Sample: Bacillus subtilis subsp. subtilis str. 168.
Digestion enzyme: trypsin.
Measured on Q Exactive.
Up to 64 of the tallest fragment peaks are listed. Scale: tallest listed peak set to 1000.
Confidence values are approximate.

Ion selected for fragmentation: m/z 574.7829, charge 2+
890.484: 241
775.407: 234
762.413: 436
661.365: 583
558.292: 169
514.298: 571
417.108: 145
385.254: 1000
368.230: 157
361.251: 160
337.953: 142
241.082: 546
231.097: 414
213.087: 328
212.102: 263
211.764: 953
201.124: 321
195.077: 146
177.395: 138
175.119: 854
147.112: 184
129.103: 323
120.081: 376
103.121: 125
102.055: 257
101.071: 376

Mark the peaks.
385.254: y3
175.119: y1
661.365: y5
514.298: y4
241.082: b2-18
762.413: y6
231.097: a2
101.071: immonium Q
120.081: immonium F
102.055: a1
890.484: y7
368.230: y3-17

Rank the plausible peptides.
EEQTFEPIR (firm)

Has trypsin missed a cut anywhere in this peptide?
Missed cleavages: none.

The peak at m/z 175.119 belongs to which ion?
The identity of the m/z 175.119 peak is y1: the last residue (R), charge 1+.

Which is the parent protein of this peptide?
Surfactin synthase subunit 2 (srfAB, Q04747), residues 1042 to 1050.

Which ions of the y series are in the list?
y1, y3, y4, y5, y6 and y7.